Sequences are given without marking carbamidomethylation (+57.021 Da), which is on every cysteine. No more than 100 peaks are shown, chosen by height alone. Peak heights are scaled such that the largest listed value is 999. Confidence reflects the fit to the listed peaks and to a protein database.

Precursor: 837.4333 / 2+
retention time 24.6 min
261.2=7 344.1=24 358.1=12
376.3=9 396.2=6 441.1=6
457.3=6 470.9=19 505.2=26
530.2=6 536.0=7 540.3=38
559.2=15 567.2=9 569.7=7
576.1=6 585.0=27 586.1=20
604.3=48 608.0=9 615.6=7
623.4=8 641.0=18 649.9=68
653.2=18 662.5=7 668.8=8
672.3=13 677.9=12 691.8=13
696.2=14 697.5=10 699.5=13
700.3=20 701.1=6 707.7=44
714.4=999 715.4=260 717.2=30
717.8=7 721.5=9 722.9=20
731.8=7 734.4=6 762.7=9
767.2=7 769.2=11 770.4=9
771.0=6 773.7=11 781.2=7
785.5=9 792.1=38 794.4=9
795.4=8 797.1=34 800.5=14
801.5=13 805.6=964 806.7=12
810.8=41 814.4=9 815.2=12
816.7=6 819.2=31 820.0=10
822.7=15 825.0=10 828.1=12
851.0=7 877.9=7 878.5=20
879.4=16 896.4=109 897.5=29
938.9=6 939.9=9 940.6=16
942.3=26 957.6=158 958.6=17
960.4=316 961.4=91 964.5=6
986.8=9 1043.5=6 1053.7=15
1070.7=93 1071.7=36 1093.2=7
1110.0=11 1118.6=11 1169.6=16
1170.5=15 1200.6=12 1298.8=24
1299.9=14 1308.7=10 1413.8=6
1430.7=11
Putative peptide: M[Oxidation]IDEVIKDPSNIQR, 90%
Modifications: oxidation on M1; Calculated monoisotopic mass: 1672.8454 Da; Mass error: +4.0 ppm; Protein's organism: Trypanosoma brucei; Neutral mass: 1672.852 Da; Residues whose order the peaks leave open: M1-I2, K7-D8, P9-R14
Matched peaks:
| m/z | ion |
|---|---|
| 505.2 | b4 |
| 604.3 | b5 |
| 649.9 | y11 2+ |
| 700.3 | b6-NH3 |
| 707.7 | y12 2+ |
| 714.4 | y6 |
| 715.4 | y6 isotope |
| 717.2 | b6 |
| 942.3 | b8-H2O |
| 957.6 | y8 |
| 958.6 | y8 isotope |
| 960.4 | b8 |
| 961.4 | b8 isotope |
| 1070.7 | y9 |
| 1071.7 | y9 isotope |
| 1298.8 | y11 |
| 1299.9 | y11 isotope |

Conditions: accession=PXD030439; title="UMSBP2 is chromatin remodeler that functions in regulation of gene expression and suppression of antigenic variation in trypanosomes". Sample from Trypanosoma brucei. The sample: material: cell lysate; treatment: affinity pull-down with TbUMSBP2 bait; extract: high-salt eluate, SDS-PAGE gel band, tryptic digest. Cleaved with trypsin. For these measurements the instrument was LTQ Orbitrap and fragmentation was done by CID. Expect fragment mass errors of up to 0.5 m/z.